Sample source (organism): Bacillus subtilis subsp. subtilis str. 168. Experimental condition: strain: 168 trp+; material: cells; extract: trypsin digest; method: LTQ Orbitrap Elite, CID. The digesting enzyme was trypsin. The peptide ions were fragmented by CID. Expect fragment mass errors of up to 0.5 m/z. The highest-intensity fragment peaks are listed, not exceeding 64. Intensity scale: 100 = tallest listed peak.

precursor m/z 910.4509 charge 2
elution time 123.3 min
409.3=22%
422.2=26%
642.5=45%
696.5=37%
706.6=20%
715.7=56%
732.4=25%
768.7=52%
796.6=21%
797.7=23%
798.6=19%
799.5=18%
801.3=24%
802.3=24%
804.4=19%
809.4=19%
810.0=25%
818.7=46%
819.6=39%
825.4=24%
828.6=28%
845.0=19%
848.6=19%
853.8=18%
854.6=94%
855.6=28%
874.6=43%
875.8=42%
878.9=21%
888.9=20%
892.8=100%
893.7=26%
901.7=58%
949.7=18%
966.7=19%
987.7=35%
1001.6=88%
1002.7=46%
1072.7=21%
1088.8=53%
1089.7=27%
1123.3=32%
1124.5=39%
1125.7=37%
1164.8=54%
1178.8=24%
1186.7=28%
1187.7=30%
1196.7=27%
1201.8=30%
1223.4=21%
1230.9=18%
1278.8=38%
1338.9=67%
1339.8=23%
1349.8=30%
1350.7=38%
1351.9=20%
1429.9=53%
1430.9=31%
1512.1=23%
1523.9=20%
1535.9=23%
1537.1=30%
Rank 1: FNEPMLTIEDAAAEIR (strong, 90%)
Mods: none | Theoretical neutral mass: 1818.8822 Da | Error: +2.8 ppm | Matched intensity: 19% | Bond coverage: 5 of 15 | From protein: Energy-coupling factor transporter ATP-binding protein EcfA2 (ecfAB, P70970) | Taxon: Bacillus subtilis | Precursor neutral mass: 1818.887 Da | Order taken from the database: F1-E3, P4-M5, E9-R16
Ions assigned: 715.7 -> y13++ | 732.4 -> b6+ | 874.6 -> y8+ | 901.7 -> precursor-H2O++ | 987.7 -> y9+ | 1088.8 -> y10+ | 1089.7 -> y10+ isotope | 1201.8 -> y11+ | 1429.9 -> y13+ | 1430.9 -> y13+ isotope